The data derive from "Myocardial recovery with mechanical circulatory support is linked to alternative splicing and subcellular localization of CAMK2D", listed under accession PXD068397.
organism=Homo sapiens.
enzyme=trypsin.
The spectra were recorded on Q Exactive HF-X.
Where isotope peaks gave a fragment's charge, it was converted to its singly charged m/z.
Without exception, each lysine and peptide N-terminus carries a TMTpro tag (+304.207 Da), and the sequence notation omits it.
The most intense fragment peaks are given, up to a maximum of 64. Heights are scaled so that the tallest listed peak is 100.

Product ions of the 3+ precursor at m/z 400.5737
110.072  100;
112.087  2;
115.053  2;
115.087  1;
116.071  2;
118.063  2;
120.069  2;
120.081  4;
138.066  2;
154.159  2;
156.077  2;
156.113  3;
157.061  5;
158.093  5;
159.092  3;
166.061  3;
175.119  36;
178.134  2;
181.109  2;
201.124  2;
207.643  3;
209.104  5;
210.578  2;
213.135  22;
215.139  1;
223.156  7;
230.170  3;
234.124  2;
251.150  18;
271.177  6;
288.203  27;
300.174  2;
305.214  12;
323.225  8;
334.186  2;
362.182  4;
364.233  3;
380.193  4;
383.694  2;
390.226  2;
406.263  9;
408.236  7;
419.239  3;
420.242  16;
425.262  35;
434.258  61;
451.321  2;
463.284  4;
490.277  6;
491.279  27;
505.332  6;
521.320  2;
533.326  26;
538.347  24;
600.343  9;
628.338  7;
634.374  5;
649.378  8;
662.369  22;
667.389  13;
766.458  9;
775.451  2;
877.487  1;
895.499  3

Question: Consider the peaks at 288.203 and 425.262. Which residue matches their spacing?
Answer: That is a gap of 137.059, so it matches histidine (H) (residue mass 137.059).

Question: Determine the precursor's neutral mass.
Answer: A neutral mass of 1198.699 Da follows from (m/z − 1.00728) × 3.

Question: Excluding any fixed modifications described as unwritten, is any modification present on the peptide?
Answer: No reportable modification.

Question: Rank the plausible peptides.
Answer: EVELHLR [firm, 99%]

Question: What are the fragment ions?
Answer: [(175.119, "y1"), (288.203, "y2"), (425.262, "y3"), (213.135, "y3(2+)"), (538.347, "y4"), (667.389, "y5"), (766.458, "y6"), (434.258, "b1"), (533.326, "b2"), (662.369, "b3"), (775.451, "b4"), (158.093, "y1-NH3"), (271.177, "y2-NH3"), (408.236, "y3-NH3"), (521.320, "y4-NH3"), (649.378, "y5-H2O"), (406.263, "a1"), (505.332, "a2"), (634.374, "a3"), (223.156, "internal LH-CO"), (251.150, "internal LH"), (362.182, "internal ELH-H2O"), (364.233, "internal LHL"), (380.193, "internal ELH"), (110.072, "imm H"), (112.087, "imm R-NH3"), (305.214, "whole tag")]

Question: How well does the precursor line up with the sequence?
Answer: Against the calculated m/z of 400.5738, the error is -0.2 ppm.

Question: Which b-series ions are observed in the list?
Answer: b1, b2, b3 and b4.